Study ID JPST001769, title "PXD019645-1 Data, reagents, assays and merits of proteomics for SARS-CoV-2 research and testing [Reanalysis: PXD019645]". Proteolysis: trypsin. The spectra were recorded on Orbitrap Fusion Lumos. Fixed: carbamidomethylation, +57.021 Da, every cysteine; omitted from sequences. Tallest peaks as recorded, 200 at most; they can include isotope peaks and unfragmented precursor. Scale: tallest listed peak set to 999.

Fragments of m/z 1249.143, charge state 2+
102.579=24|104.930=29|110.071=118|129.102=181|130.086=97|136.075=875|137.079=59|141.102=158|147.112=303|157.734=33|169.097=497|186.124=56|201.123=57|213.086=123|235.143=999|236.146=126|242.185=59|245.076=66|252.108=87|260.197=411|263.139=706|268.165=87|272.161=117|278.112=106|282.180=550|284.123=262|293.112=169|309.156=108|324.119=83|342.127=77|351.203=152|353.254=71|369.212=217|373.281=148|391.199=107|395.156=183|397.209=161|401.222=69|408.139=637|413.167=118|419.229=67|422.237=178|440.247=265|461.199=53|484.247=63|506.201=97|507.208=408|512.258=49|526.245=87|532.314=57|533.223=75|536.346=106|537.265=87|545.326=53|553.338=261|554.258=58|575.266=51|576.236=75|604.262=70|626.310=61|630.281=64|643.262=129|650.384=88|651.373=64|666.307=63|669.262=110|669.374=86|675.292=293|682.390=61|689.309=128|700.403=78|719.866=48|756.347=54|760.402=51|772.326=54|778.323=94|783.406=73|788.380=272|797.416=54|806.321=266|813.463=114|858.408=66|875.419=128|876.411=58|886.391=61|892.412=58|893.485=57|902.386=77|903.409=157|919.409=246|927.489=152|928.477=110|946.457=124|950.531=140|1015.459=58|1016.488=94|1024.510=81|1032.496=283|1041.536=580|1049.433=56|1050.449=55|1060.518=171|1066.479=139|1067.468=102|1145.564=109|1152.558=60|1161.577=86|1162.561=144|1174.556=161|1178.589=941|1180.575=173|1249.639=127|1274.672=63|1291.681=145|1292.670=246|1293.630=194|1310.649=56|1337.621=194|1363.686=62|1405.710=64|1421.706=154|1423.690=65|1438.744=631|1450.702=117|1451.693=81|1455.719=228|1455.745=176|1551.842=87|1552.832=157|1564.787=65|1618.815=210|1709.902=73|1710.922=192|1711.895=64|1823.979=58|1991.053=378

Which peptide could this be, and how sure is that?
VYEDPALSAIFLHNNYNYILK
Est. probability: 99%

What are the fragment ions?
110.071 -> immonium H | 129.102 -> y1-H2O | 130.086 -> y1-NH3 | 136.075 -> immonium Y | 137.079 -> immonium Y 13C | 141.102 -> PA-CO internal | 147.112 -> y1 | 169.097 -> PA internal | 201.123 -> LS internal | 213.086 -> DP internal | 235.143 -> a2 | 236.146 -> a2 13C | 242.185 -> y2-H2O | 245.076 -> ED internal | 252.108 -> HN internal | 260.197 -> y2 | 263.139 -> b2 | 272.161 -> ALS internal | 278.112 -> NY internal | 282.180 -> PAL internal | 284.123 -> DPA internal | 293.112 -> YE internal | 324.119 -> EDP-H2O internal | 342.127 -> EDP internal | 369.212 -> PALS internal | 373.281 -> y3 | 391.199 -> NYI internal | 397.209 -> DPAL internal | 408.139 -> YED internal | 413.167 -> EDPA internal | 419.229 -> SAIF internal | 440.247 -> PALSA internal | 506.201 -> NNYN internal | 507.208 -> b4 | 512.258 -> FLHN internal | 536.346 -> y4 | 553.338 -> PALSAI internal | 554.258 -> YNYI internal | 604.262 -> b5 | 650.384 -> y5 | 675.292 -> b6 | 719.866 -> y11++ | 788.380 -> b7 | 813.463 -> y6 | 875.419 -> b8 | 927.489 -> y7 | 946.457 -> b9 | 1024.510 -> y8-NH3 | 1041.536 -> y8 | 1161.577 -> y9-NH3 | 1178.589 -> y9 | 1274.672 -> y10-NH3 | 1291.681 -> y10 | 1421.706 -> y11-NH3 | 1438.744 -> y11 | 1551.842 -> y12 | 1552.832 -> y12 13C | 1709.902 -> y14 | 1991.053 -> y17

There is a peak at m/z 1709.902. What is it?
m/z 1709.902 is due to y14, that is, the last 14 residues (SAIFLHNNYNYILK), charge 1+.

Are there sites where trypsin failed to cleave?
None present.

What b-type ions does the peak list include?
b2, b4, b5, b6, b7, b8 and b9.

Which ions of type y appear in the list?
y1, y2, y3, y4, y5, y6, y7, y8, y9, y10, y11, y12, y14 and y17.